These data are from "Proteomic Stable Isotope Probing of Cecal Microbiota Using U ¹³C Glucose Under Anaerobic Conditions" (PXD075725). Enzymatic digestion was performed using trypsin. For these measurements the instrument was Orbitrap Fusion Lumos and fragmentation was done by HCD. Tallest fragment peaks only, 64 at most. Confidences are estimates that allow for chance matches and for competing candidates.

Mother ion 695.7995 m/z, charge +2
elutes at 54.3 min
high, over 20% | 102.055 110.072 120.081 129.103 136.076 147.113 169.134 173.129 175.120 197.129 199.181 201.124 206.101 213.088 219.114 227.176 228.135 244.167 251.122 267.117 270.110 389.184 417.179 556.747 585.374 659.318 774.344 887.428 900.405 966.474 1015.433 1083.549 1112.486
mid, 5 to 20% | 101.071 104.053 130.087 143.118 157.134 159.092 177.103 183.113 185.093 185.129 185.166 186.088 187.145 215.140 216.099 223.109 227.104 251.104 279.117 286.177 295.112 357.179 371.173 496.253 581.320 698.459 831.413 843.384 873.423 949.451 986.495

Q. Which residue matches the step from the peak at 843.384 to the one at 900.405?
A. The interval measures 57.021 and matches glycine (G), residue mass 57.021.

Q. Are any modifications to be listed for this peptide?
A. Yes. Modification entry: carbamidomethylation on C10.

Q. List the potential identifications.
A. MFPDGFPYTC[Carbamidomethyl]R
Confidence: high, 99%

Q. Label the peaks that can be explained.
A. {"136.076": "immonium Y", "251.122": "a2", "120.081": "immonium F", "900.405": "y7", "1112.486": "y9", "270.110": "int. PDG", "175.120": "y1", "556.747": "y9^2", "1015.433": "y8", "417.179": "int. FPDG", "104.053": "immonium M", "279.117": "b2", "843.384": "y6"}

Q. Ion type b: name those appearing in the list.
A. b2.

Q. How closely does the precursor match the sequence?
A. The calculated value is m/z 695.7996, and the resulting error is -0.1 ppm.